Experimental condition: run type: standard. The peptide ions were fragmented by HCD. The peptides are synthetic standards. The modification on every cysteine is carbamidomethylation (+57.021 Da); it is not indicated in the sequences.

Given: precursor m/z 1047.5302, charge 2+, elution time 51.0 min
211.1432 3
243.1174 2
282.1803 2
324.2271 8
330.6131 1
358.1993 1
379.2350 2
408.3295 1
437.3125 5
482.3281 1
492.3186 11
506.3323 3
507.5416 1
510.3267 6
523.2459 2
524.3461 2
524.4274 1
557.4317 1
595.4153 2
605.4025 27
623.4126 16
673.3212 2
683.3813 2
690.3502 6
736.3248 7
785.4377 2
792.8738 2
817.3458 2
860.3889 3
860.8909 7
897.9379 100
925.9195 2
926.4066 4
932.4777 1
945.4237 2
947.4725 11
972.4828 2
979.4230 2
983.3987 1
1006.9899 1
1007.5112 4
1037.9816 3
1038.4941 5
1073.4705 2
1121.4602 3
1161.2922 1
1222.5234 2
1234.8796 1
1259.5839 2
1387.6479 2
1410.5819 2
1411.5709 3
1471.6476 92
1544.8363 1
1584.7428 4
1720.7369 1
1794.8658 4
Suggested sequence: ISVPLIPDSVQQYMSSSSR, probability 0.99
PTMs: none; Molecular formula: C90H148N24O31S; Error: -0.2 ppm; Matched intensity: 78%; Bond coverage: 9 of 18; Order taken from the database: I1-S2, P4-L5, P7-D8, S9-V10, Y13-M14, S15-R19
What each peak is:
ion	m/z
y5	523.2459
y7	817.3458
y8	945.4237
y9	1073.4705
y11	1259.5839
y13	1471.6476
y13²⁺	736.3248
y14	1584.7428
y14²⁺	792.8738
y16	1794.8658
y16²⁺	897.9379
y17²⁺	947.4725
b5	510.3267
b6	623.4126
b3-H2O	282.1803
b4-H2O	379.2350
b5-H2O	492.3186
b6-H2O	605.4025
a6	595.4153
int. PL	211.1432
int. PLI	324.2271